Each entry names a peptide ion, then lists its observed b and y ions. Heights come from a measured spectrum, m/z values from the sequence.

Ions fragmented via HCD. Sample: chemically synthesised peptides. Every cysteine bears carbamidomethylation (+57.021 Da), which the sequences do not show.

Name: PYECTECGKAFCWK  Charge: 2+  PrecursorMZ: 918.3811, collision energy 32
147.1128 25 y(1)
261.1234 100 b(2)
333.1921 61 y(2)
390.1660 87 b(3)
493.2228 58 y(3)
550.1966 32 b(4)
640.2912 40 y(4)
711.3283 52 y(5)
780.2869 17 b(6)
788.3231 22 y(12) 2+
869.8547 39 y(13) 2+
896.4447 25 y(7)
1056.4753 38 y(8)
1125.4340 19 b(9)
1185.5179 29 y(9)
1286.5657 49 y(10)
1343.5394 22 b(11)
1446.5963 50 y(11)
1575.6389 36 y(12)

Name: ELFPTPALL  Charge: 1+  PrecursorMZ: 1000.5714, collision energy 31
243.1339 21 b(2)
245.1860 20 y(2)
316.2231 3 y(3)
390.2024 9 b(3)
413.2758 100 y(4)
514.3235 3 y(5)
588.3028 3 b(5)
611.3763 35 y(6)
756.3926 2 b(7)
758.4447 13 y(7)
869.4767 2 b(8)

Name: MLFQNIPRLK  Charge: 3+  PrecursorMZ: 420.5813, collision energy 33
147.1128 6 y(1)
245.1318 10 b(2)
257.1790 3 y(4) 2+
260.1969 2 y(2)
392.2002 2 b(3)
416.2980 5 y(3)
434.7718 5 y(7) 2+
508.3060 11 y(8) 2+
513.3508 100 y(4)
520.2588 1 b(4)
564.8480 2 y(9) 2+
626.4348 15 y(5)
634.3018 2 b(5)
740.4777 60 y(6)
868.5363 20 y(7)
1015.6047 3 y(8)

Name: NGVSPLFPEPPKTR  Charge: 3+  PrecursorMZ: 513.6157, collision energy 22
172.0717 15 b(2)
271.1401 30 b(3)
299.6872 4 y(5) 2+
358.1721 6 b(4)
412.7349 10 y(7) 2+
486.2691 9 y(8) 2+
542.8111 3 y(9) 2+
568.3090 1 b(6)
591.3375 53 y(10) 2+
598.3671 6 y(5)
634.8535 100 y(11) 2+
684.3877 12 y(12) 2+
712.8984 9 y(13) 2+
824.4625 18 y(7)
971.5309 2 y(8)

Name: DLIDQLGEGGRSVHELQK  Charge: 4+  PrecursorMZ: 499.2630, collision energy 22
147.1128 2 y(1)
229.1183 63 b(2)
342.2024 10 b(3)
432.8933 7 y(12) 3+
457.2293 3 b(4)
470.5880 5 y(13) 3+
493.2513 3 b(14) 3+
513.2742 12 y(14) 3+
527.2936 1 y(9) 2+
551.6165 64 y(15) 3+
555.8044 7 y(10) 2+
585.2878 5 b(5)
589.3112 100 y(16) 3+
620.3256 7 y(11) 2+
627.0059 2 y(17) 3+
648.8364 45 y(12) 2+
698.3719 2 b(6)
705.3784 30 y(13) 2+
769.4077 12 y(14) 2+
826.9212 15 y(15) 2+

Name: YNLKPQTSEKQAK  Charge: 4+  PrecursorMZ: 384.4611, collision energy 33
147.1128 19 y(1)
218.1499 16 y(2)
278.1135 10 b(2)
339.5172 6 y(9) 3+
345.6927 10 y(6) 2+
346.2085 13 y(3)
382.2155 6 y(10) 3+
396.2165 3 y(7) 2+
460.2458 10 y(8) 2+
474.3035 16 y(4)
508.7722 100 y(9) 2+
572.8196 39 y(10) 2+
603.3461 13 y(5)
629.3617 3 y(11) 2+
690.3781 23 y(6)
791.4258 42 y(7)
919.4843 10 y(8)
1016.5371 13 y(9)

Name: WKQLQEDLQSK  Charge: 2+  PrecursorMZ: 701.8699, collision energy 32
147.1128 19 y(1)
234.1448 51 y(2)
315.1815 56 b(2)
362.2034 24 y(3)
443.2401 58 b(3)
464.7298 3 b(7) 2+
475.2875 45 y(4)
521.2719 3 b(8) 2+
556.3242 11 b(4)
585.3011 3 b(9) 2+
590.3144 27 y(5)
608.8303 63 y(10) 2+
684.3828 7 b(5)
719.3570 38 y(6)
813.4254 4 b(6)
847.4156 43 y(7)
928.4523 10 b(7)
960.4996 79 y(8)
1041.5364 7 b(8)
1088.5582 100 y(9)
1169.5950 6 b(9)
1216.6532 8 y(10)
1256.6270 2 b(10)

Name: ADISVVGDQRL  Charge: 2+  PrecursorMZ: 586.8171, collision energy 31
132.1019 10 y(1)
187.0713 10 b(2)
288.2030 3 y(2)
300.1554 16 b(3)
344.1928 4 y(6) 2+
387.1874 16 b(4)
416.2616 45 y(3)
486.2558 9 b(5)
493.7851 1 y(9) 2+
531.2885 11 y(4)
585.3243 3 b(6)
588.3100 81 y(5)
687.3784 100 y(6)
786.4468 28 y(7)
873.4789 56 y(8)
986.5629 3 y(9)

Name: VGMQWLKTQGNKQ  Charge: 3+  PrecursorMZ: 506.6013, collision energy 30
147.0764 44 y(1)
157.0972 13 b(2)
195.1108 2 y(3) 2+
275.1714 8 y(2)
288.1376 4 b(3)
338.1747 1 y(6) 2+
389.2143 2 y(3)
402.2221 12 y(7) 2+
416.1962 4 b(4)
446.2358 12 y(4)
458.7642 19 y(8) 2+
551.8038 43 y(9) 2+
602.2755 3 b(5)
615.8331 26 y(10) 2+
675.3420 18 y(6)
681.3533 21 y(11) 2+
686.3637 3 b(12) 2+
709.8641 100 y(12) 2+
715.3596 2 b(6)
803.4370 16 y(7)
916.5211 11 y(8)
1102.6003 6 y(9)

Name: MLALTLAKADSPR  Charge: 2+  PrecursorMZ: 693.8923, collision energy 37
175.1190 32 y(1)
245.1318 100 b(2)
272.1717 15 y(2)
316.1689 94 b(3)
337.1850 3 y(6) 2+
359.2037 76 y(3)
372.7036 8 y(7) 2+
429.2530 6 b(4)
474.2307 10 y(4)
479.7694 20 y(9) 2+
530.3007 6 b(5)
536.3115 9 y(10) 2+
545.2678 31 y(5)
571.8300 12 y(11) 2+
628.3721 5 y(12) 2+
673.3628 47 y(6)
744.3999 85 y(7)
857.4839 62 y(8)
958.5316 92 y(9)
1071.6157 33 y(10)
1142.6528 49 y(11)
1255.7368 4 y(12)

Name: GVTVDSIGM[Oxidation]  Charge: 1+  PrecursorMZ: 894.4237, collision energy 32
157.0972 10 b(2)
166.0532 26 y(1)
223.0747 100 y(2)
258.1448 51 b(3)
336.1588 28 y(3)
357.2133 12 b(4)
423.1908 13 y(4)
472.2402 17 b(5)
538.2177 7 y(5)
559.2722 16 b(6)
637.2861 5 y(6)
672.3563 5 b(7)

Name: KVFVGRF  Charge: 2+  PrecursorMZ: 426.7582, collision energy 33
228.1707 4 b(2)
375.2391 1 b(3)
379.2088 9 y(3)
478.2773 38 y(4)
625.3456 100 y(5)
724.4141 49 y(6)